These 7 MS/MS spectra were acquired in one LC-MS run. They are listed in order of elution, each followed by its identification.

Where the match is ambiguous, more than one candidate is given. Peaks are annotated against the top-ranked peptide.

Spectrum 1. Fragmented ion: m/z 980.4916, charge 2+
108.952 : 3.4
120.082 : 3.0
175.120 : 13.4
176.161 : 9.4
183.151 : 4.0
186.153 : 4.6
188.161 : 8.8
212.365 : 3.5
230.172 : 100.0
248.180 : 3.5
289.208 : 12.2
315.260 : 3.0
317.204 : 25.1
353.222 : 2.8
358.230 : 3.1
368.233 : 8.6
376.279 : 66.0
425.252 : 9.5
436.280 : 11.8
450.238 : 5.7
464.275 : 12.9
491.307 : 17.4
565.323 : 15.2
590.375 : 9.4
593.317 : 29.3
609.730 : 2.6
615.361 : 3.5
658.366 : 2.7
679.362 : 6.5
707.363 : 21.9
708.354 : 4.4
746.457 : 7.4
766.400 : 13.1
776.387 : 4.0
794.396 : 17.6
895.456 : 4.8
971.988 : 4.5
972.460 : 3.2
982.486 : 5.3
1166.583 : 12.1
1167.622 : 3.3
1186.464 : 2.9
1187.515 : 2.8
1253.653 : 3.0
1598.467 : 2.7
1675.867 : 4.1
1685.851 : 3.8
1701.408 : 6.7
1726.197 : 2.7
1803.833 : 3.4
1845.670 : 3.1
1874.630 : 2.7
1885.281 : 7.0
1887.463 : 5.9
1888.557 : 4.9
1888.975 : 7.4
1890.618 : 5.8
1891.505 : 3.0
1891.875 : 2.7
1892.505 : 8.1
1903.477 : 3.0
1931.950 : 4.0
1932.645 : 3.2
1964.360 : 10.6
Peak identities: 120.082 (imm(F)); 230.172 (whole tag); 289.208 (a1); 317.204 (b1); 376.279 (y1); 436.280 (a2); 464.275 (b2); 491.307 (y2); 565.323 (a3); 590.375 (y3); 593.317 (b3); 679.362 (a4); 707.363 (b4); 766.400 (a5); 776.387 (b5-H2O); 794.396 (b5); 895.456 (y6); 1166.583 (y9)
First choice: [+229.1629]-SFENSPSSC[+45.9877]GVVDK[+229.1629]
P(correct): 0.90
Other possibilities: nothing close
Precursor neutral mass: 1958.969 Da

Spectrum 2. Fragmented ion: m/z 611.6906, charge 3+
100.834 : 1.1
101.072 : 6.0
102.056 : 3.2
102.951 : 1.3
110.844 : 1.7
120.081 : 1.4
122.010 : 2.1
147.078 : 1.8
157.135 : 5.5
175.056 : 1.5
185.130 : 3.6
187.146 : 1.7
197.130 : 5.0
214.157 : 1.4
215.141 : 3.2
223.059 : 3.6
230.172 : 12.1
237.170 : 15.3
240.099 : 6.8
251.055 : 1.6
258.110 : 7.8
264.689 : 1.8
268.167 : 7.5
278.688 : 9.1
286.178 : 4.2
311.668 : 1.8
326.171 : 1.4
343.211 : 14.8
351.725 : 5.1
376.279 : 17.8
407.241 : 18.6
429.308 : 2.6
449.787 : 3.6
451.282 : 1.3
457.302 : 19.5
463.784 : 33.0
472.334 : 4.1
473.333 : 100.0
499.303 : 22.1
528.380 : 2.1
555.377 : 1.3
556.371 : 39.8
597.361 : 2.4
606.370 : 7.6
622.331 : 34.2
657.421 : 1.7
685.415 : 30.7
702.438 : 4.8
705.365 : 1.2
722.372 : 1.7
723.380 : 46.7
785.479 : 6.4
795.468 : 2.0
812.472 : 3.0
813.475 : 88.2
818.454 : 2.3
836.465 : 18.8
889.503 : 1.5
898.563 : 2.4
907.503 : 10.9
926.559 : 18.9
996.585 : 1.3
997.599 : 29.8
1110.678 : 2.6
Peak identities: 101.072 (imm(Q)); 102.056 (imm(E)); 157.135 (internal IA-CO); 185.130 (internal IA); 187.146 (internal IT-CO); 197.130 (internal IT-H2O); 215.141 (internal IT); 223.059 (internal TC[+45.9877]-CO); 230.172 (whole tag); 237.170 (y2++); 240.099 (internal EQ-H2O); 251.055 (internal TC[+45.9877]); 258.110 (internal EQ); 268.167 (internal AIT-H2O); 286.178 (internal AIT); 311.668 (y3++); 376.279 (y1); 429.308 (a2); 457.302 (b2); 473.333 (y2); 528.380 (a3); 556.371 (b3); 622.331 (y3); 657.421 (a4); 685.415 (b4); 705.365 (y4-H2O); 723.380 (y4); 785.479 (a5); 795.468 (b5-H2O); 813.475 (b5); 818.454 (y5-H2O); 836.465 (y5); 898.563 (a6); 907.503 (y6); 926.559 (b6); 997.599 (b7); 1110.678 (b8)
First choice: [+229.1629]-NLVEQIAITC[+45.9877]PK[+229.1629]
P(correct): 0.90
Other possibilities: nothing close
Precursor neutral mass: 1832.050 Da

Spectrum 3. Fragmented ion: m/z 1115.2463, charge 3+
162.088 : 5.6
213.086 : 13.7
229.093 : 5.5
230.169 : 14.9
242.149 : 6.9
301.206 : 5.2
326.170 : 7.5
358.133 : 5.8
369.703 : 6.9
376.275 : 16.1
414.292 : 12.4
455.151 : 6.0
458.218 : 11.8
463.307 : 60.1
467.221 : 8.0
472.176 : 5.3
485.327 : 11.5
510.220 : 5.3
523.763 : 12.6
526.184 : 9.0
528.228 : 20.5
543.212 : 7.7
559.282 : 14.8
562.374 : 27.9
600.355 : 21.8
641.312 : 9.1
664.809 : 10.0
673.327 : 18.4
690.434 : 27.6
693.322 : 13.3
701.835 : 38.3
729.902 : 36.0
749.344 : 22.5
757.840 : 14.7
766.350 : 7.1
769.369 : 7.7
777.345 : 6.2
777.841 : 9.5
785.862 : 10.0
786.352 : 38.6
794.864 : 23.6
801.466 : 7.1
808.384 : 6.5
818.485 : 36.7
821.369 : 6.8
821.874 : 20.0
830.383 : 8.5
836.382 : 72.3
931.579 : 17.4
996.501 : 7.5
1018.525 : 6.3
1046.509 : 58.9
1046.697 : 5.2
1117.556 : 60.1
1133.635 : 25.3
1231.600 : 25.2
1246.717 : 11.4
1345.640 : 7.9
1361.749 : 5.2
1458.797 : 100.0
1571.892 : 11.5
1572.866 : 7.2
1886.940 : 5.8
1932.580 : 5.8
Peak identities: 213.086 (internal PD); 229.093 (internal NN); 230.169 (whole tag); 242.149 (internal IQ); 301.206 (b1); 326.170 (internal LPD); 358.133 (internal NGEG); 376.275 (y1); 414.292 (b2); 463.307 (y2); 485.327 (b3); 528.228 (internal PDLSD); 562.374 (y3); 600.355 (b4); 641.312 (internal PDLSDI); 690.434 (y4); 729.902 (y11++); 749.344 (b5); 801.466 (y5-NH3); 808.384 (a6); 818.485 (y5); 836.382 (b6); 931.579 (y6); 1018.525 (a8); 1046.509 (b8); 1117.556 (b9); 1133.635 (y8); 1231.600 (b10); 1246.717 (y9); 1345.640 (b11); 1361.749 (y10); 1458.797 (y11); 1571.892 (y12)
First choice: [+229.1629]-ALADC[+45.9877]SPLANNGEGALLPDLSDIQQVSK[+229.1629]
P(correct): 0.90
Other possibilities: nothing close
Precursor neutral mass: 3342.717 Da

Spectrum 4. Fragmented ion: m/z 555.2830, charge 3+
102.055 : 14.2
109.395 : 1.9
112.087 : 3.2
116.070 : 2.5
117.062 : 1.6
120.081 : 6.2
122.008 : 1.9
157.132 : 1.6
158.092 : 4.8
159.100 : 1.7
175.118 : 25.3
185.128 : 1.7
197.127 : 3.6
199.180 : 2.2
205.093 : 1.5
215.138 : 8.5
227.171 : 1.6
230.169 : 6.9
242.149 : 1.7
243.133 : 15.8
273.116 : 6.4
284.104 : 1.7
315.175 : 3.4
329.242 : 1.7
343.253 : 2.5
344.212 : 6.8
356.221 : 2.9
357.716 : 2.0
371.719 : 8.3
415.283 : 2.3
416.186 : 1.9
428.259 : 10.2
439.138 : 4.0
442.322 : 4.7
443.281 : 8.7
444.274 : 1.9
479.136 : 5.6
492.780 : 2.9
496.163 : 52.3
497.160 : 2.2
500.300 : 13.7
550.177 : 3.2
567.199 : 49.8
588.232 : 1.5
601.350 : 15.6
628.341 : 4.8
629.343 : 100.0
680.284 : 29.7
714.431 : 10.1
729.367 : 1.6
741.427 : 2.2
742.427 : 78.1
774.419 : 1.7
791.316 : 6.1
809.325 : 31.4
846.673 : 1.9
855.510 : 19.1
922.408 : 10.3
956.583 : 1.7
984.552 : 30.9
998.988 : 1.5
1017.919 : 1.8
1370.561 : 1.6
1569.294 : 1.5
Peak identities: 102.055 (imm(E)); 112.087 (imm(R-NH3)); 157.132 (internal LA-CO); 158.092 (y1-NH3); 175.118 (y1); 185.128 (internal LA); 215.138 (internal EI-CO); 230.169 (whole tag); 242.149 (internal LAG); 243.133 (internal EI); 273.116 (y2-NH3); 284.104 (y5++); 344.212 (b1); 415.283 (a2); 439.138 (y3); 443.281 (b2); 479.136 (y4-NH3); 496.163 (y4); 500.300 (b3); 550.177 (y5-NH3); 567.199 (y5); 601.350 (a4); 629.343 (b4); 680.284 (y6); 714.431 (a5); 742.427 (b5); 791.316 (y7-H2O); 809.325 (y7); 855.510 (b6); 922.408 (y8); 984.552 (b7)
First choice: [+229.1629]-NVGEILELAGC[+45.9877]DR
P(correct): 0.90
Other possibilities: nothing close
Precursor neutral mass: 1662.827 Da

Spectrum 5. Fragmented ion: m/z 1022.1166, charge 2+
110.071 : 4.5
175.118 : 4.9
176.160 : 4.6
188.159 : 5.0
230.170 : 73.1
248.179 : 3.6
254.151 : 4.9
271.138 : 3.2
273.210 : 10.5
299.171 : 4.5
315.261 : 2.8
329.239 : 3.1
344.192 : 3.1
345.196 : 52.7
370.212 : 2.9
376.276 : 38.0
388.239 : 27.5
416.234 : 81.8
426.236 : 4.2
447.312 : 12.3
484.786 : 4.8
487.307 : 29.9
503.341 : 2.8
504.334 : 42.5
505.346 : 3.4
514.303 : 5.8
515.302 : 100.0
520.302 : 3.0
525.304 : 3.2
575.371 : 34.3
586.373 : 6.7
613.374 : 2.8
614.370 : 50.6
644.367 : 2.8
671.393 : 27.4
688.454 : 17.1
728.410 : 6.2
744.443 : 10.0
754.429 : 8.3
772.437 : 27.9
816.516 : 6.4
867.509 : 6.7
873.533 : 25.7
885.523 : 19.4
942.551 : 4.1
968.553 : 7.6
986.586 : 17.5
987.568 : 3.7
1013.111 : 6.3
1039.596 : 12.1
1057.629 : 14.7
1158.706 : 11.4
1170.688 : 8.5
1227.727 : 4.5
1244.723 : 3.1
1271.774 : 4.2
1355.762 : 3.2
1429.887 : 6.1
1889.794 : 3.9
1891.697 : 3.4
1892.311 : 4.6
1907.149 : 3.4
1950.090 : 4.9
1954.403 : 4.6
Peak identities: 230.170 (whole tag); 299.171 (internal LGQ); 345.196 (b1); 376.276 (y1); 388.239 (a2); 416.234 (b2); 447.312 (y2); 487.307 (a3); 504.334 (y3); 515.302 (b3); 575.371 (y4); 586.373 (a4); 614.370 (b4); 671.393 (b5); 688.454 (y5); 744.443 (a6); 754.429 (b6-H2O); 772.437 (b6); 816.516 (y6); 867.509 (b7-H2O); 873.533 (y7); 885.523 (b7); 968.553 (b8-H2O); 1013.111 (prec-H2O++); 1039.596 (b9-H2O); 1158.706 (y10); 1170.688 (b10); 1271.774 (y11); 1355.762 (b12)
First choice: (+229.16)-DAVVGTLTALGQLAGAK(+229.16)
P(correct): 0.99
Other possibilities: nothing close
Mods: a TMT 6/10/11-plex tag on the N-terminus and a TMT 6/10/11-plex tag on K17
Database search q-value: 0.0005
Precursor neutral mass: 2042.219 Da
Residues whose order the peaks leave open: T8-L10

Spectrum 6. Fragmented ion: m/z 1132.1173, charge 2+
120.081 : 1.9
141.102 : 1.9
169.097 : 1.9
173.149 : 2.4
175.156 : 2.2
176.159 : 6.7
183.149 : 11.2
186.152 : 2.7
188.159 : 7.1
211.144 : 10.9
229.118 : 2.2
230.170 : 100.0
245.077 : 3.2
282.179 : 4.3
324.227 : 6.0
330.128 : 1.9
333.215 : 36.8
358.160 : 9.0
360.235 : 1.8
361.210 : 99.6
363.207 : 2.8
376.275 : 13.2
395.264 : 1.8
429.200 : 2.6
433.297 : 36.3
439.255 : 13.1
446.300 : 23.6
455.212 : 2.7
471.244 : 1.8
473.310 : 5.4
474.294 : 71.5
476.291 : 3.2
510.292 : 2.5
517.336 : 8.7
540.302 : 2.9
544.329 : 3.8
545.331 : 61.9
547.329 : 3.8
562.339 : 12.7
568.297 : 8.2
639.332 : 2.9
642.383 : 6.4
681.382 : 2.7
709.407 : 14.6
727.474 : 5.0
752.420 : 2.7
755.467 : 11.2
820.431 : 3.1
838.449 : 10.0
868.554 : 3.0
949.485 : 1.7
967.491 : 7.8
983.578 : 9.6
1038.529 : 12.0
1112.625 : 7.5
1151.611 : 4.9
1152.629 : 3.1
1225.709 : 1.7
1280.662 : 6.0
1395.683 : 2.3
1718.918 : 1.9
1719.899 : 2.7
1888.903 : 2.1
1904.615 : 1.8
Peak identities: 120.081 (imm(F)); 141.102 (internal AP-CO); 169.097 (internal AP); 183.149 (internal PI-CO); 211.144 (internal PI); 229.118 (internal LD); 230.170 (whole tag); 245.077 (internal DE); 282.179 (internal IAP); 324.227 (internal PIL); 330.128 (internal AEE); 333.215 (a1); 358.160 (internal LDE); 361.210 (b1); 376.275 (y1); 395.264 (internal IAPI); 429.200 (internal DEIA); 433.297 (y2); 439.255 (internal PILD); 446.300 (a2); 471.244 (internal ILDE); 474.294 (b2); 517.336 (a3); 544.329 (y3-H2O); 545.331 (b3); 562.339 (y3); 568.297 (internal PILDE); 642.383 (b4); 681.382 (internal PILDEI); 709.407 (y4); 727.474 (a5); 755.467 (b5); 820.431 (y5-H2O); 838.449 (y5); 868.554 (b6); 949.485 (y6-H2O); 967.491 (y6); 983.578 (b7); 1038.529 (y7); 1112.625 (b8); 1151.611 (y8); 1225.709 (b9); 1280.662 (y9); 1395.683 (y10)
First choice: (+229.16)-MIAPILDEIAEEFEGK(+229.16)
P(correct): 0.90
Other possibilities: nothing close
Mods: a TMT 6/10/11-plex tag on the N-terminus and a TMT 6/10/11-plex tag on K16
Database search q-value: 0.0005
Precursor neutral mass: 2262.220 Da
Residues whose order the peaks leave open: none

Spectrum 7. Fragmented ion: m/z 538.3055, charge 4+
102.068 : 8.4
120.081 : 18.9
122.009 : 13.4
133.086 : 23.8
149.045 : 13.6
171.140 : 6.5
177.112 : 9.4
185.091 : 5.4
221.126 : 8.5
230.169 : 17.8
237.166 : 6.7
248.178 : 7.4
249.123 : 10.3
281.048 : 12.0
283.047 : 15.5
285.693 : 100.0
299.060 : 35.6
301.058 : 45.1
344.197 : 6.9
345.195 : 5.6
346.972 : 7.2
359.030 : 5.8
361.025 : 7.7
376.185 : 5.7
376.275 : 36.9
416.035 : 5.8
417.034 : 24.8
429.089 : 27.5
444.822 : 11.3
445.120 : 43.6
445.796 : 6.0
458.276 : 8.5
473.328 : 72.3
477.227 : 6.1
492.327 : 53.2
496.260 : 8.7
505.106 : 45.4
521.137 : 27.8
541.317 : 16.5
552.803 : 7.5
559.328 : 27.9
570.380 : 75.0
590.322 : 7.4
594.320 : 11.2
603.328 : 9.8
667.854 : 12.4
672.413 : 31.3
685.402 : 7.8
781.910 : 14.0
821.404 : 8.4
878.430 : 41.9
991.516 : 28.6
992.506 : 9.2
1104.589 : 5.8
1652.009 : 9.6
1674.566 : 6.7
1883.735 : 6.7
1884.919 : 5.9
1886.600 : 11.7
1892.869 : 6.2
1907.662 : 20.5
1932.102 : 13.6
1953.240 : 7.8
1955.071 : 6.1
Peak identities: 120.081 (imm(F)); 221.126 (internal TF-CO); 230.169 (whole tag); 237.166 (y2++); 249.123 (internal TF); 285.693 (y3++); 345.195 (b1); 376.185 (internal FLD); 376.275 (y1); 458.276 (b2); 473.328 (y2); 541.317 (b3-H2O); 559.328 (b3); 570.380 (y3); 672.413 (b4); 685.402 (y4); 821.404 (b5); 878.430 (b6); 991.516 (b7); 1104.589 (b8)
First choice: [+229.1629]-DLTLC[+45.9877]GLLTFLDPPK[+229.1629]
P(correct): 0.90
Other possibilities: nothing close
Precursor neutral mass: 2149.193 Da

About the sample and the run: Protease: trypsin. Fragmentation by HCD.